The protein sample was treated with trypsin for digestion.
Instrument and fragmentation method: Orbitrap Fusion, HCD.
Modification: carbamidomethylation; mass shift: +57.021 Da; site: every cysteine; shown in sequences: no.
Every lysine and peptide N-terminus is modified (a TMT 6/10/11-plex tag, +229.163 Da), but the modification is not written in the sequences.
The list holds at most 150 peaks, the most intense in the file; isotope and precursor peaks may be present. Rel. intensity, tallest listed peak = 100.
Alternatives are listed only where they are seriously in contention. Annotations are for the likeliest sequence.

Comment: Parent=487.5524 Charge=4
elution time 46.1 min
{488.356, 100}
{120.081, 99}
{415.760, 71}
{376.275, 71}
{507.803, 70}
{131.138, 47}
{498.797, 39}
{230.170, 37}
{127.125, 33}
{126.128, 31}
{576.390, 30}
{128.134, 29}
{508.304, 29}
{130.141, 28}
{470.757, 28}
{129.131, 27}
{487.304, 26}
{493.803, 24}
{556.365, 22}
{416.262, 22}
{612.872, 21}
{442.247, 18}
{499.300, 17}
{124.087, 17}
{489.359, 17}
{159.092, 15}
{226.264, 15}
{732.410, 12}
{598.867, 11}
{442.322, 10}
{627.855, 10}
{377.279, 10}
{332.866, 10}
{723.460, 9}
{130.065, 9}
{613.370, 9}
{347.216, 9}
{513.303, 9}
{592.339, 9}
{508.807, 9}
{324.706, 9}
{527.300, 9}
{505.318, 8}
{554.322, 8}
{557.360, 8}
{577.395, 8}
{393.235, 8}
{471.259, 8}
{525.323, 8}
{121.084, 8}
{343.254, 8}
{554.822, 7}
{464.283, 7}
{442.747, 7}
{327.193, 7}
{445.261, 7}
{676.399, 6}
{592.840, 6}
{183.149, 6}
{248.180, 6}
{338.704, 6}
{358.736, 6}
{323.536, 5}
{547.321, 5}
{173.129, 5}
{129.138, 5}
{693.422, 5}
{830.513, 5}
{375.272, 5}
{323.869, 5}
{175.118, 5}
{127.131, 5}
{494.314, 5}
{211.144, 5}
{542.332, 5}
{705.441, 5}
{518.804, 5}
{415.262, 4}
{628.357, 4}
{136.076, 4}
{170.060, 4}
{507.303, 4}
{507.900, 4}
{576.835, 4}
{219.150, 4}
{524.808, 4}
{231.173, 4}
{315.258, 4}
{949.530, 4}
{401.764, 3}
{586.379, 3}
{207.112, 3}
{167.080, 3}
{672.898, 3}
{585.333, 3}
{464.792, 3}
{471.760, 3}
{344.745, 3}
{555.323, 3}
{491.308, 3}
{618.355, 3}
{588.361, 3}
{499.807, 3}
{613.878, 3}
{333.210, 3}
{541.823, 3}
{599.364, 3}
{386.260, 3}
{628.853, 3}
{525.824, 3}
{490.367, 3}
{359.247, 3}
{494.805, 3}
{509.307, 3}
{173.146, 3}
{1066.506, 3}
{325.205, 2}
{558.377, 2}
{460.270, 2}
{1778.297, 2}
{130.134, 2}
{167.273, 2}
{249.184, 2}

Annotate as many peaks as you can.
mz,ion
376.275,y1
576.390,y3
723.460,y4
358.736,b2^2
830.513,b3
415.760,b3^2
464.283,b4^2
507.803,b5^2
612.872,b7^2
359.247,y1-NH3
558.377,y3-H2O
498.797,b5-H2O^2
547.321,b6-H2O^2
183.149,PL-CO internal
211.144,PL internal
120.081,imm. F
230.170,tag ion
126.128,tag reporter
127.125,tag reporter
127.131,tag reporter
128.134,tag reporter
129.131,tag reporter
129.138,tag reporter
130.134,tag reporter
130.141,tag reporter
131.138,tag reporter
121.084,imm. F+i
231.173,tag ion+i
377.279,y1+i
416.262,b3^2+i
499.300,b5-H2O^2+i
508.304,b5^2+i
508.807,b5^2+2i
509.307,b5^2+3i
577.395,y3+i
613.370,b7^2+i

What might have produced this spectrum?
KENPSPLFSIK (confidence 99%)

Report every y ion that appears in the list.
y1, y3 and y4.

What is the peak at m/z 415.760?
m/z 415.760 is identified as b3^2, representing the first 3 residues (KEN), charge 2+.